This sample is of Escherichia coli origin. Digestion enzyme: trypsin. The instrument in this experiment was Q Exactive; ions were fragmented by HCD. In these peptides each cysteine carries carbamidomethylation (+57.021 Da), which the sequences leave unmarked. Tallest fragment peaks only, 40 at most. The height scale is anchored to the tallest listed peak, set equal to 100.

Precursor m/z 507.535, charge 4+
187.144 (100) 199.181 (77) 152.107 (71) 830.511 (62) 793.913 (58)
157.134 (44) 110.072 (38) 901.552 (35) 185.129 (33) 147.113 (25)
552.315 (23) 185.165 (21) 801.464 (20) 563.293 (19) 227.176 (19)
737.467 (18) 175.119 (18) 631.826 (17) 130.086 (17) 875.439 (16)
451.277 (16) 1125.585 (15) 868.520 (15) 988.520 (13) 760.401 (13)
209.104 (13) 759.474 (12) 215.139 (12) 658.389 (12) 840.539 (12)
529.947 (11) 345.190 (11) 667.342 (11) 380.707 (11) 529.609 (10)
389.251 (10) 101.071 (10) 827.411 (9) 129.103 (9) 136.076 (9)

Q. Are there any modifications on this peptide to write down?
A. Yes. Modification list: crotonylation on K6.

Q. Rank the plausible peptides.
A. LITLGK[+68.0262]AHHLDAHYITR
Posterior probability: 0.99
Other candidates: n/a

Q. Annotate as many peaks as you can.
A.
110.072 → imm. H
136.076 → imm. Y
175.119 → y1+
187.144 → internal-IT-CO
199.181 → a2+
209.104 → internal-AH
215.139 → internal-IT
227.176 → b2+
345.190 → y5++
380.707 → y6++
389.251 → y3+
529.609 → y13+++
529.947 → y13+++ iso1
552.315 → y4+
563.293 → y9++
631.826 → y10++
667.342 → y11++
793.913 → y13++
875.439 → y7+
988.520 → y8+
1125.585 → y9+

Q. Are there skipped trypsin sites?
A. No, none.